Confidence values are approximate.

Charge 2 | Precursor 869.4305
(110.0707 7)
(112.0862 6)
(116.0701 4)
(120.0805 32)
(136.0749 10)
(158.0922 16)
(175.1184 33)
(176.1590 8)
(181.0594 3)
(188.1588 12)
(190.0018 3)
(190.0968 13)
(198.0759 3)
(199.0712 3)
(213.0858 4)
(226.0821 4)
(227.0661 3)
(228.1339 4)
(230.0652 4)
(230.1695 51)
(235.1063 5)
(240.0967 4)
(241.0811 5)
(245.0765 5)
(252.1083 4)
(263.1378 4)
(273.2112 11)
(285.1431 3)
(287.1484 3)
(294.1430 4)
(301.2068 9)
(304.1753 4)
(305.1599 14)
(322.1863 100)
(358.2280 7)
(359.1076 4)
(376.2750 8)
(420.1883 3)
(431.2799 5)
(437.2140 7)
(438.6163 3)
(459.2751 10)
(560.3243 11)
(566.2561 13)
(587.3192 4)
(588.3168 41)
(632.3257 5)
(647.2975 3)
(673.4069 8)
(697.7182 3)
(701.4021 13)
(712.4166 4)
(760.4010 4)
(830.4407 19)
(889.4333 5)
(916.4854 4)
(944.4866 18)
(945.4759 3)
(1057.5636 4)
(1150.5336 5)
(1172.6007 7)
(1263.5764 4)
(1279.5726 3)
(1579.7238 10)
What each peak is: 175.1184: y1 +R; 322.1863: y2 +F; 437.2140: y3 +D; 566.2561: y4 +E; 1150.5336: y9; 1279.5726: y10 +Q(+0.98); 301.2068: b1 +(+229.16)-A; 358.2280: b2 +G; 459.2751: b3 +T; 588.3168: b4 +Q(+0.98); 701.4021: b5 +I; 830.4407: b6 +E; 944.4866: b7 +N; 1057.5636: b8 +I; 1172.6007: b9 +D; 158.0922: y1-NH3; 304.1753: y2-H2O; 305.1599: y2-NH3; 420.1883: y3-NH3; 273.2112: a1; 431.2799: a3; 560.3243: a4; 673.4069: a5; 916.4854: a7; 227.0661: internal DE-H2O; 228.1339: internal NI; 245.0765: internal DE; 112.0862: immonium R-NH3; 120.0805: immonium F; 230.1695: cleaved tag
Best candidate: (+229.16)-AGTQ(+0.98)IENIDEDFR (prob. 0.99)
PTMs: a TMT 6/10/11-plex tag on the N-terminus and deamidation on Q4
Molecular formula: C71[13C]4H117N18[15N]O28
Matched intensity: 73%
Bonds covered: 12 of 12
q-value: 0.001
Neutral mass: 1736.846 Da

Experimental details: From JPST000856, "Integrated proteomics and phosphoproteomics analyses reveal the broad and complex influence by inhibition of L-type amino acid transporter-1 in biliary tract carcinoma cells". Biological source: Homo sapiens. Cleaved with trypsin. Instrument: Q Exactive.